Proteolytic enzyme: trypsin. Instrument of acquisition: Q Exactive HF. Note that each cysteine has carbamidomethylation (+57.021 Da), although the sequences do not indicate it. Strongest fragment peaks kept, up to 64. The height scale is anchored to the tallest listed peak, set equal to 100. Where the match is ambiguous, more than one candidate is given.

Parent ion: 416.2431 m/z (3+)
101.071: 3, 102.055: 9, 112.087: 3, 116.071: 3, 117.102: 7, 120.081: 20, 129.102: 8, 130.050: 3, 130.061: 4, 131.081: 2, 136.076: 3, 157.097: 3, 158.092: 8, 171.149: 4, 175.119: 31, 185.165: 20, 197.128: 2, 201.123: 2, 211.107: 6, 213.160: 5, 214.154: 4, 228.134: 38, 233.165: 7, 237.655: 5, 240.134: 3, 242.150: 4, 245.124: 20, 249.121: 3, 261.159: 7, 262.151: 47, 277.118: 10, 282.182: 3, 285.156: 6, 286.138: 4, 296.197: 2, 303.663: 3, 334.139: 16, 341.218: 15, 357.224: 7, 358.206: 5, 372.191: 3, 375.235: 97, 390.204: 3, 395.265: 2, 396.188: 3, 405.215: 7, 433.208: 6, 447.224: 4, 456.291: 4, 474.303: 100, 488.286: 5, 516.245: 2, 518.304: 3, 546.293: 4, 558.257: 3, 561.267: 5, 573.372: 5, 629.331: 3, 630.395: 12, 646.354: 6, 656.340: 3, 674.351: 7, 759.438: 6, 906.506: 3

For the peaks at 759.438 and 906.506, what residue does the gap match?
For a gap of 147.068, the match is phenylalanine (F), with residue mass 147.068.

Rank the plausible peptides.
VQIFEGVVISR [99%]

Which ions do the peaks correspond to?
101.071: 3 [immonium Q], 102.055: 9 [immonium E], 112.087: 3 [immonium R-17], 116.071: 3 [?], 117.102: 7 [?], 120.081: 20 [immonium F], 129.102: 8 [int. GV-28], 130.050: 3 [?], 130.061: 4 [?], 131.081: 2 [?], 136.076: 3 [?], 157.097: 3 [int. GV], 158.092: 8 [y1-17], 171.149: 4 [?], 175.119: 31 [y1], 185.165: 20 [int. VI-28], 197.128: 2 [?], 201.123: 2 [int. IS], 211.107: 6 [b2-17], 213.160: 5 [int. VI], 214.154: 4 [int. QI-28], 228.134: 38 [b2], 233.165: 7 [int. IF-28], 237.655: 5 [y4^2], 240.134: 3 [?], 242.150: 4 [int. QI], 245.124: 20 [y2-17], 249.121: 3 [int. FE-28], 261.159: 7 [int. IF], 262.151: 47 [y2], 277.118: 10 [int. FE], 282.182: 3 [?], 285.156: 6 [?], 286.138: 4 [int. EGV], 296.197: 2 [?], 303.663: 3 [?], 334.139: 16 [int. FEG], 341.218: 15 [b3], 357.224: 7 [y3-18], 358.206: 5 [y3-17], 372.191: 3 [int. IFE-18], 375.235: 97 [y3], 390.204: 3 [int. IFE], 395.265: 2 [?], 396.188: 3 [?], 405.215: 7 [?], 433.208: 6 [int. FEGV], 447.224: 4 [int. IFEG], 456.291: 4 [y4-18], 474.303: 100 [y4], 488.286: 5 [b4], 516.245: 2 [?], 518.304: 3 [?], 546.293: 4 [?], 558.257: 3 [?], 561.267: 5 [?], 573.372: 5 [y5], 629.331: 3 [?], 630.395: 12 [y6], 646.354: 6 [a6], 656.340: 3 [b6-18], 674.351: 7 [b6], 759.438: 6 [y7], 906.506: 3 [y8]

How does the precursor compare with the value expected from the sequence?
Computed m/z 416.2433, giving -0.5 ppm error.

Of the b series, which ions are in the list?
b2, b3, b4 and b6.

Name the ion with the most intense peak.
m/z 474.303 is identified as y4, representing the last 4 residues (VISR), charge 1+.

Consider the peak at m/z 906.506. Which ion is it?
You are looking at y8 at m/z 906.506, which corresponds to the last 8 residues (FEGVVISR), charge 1+.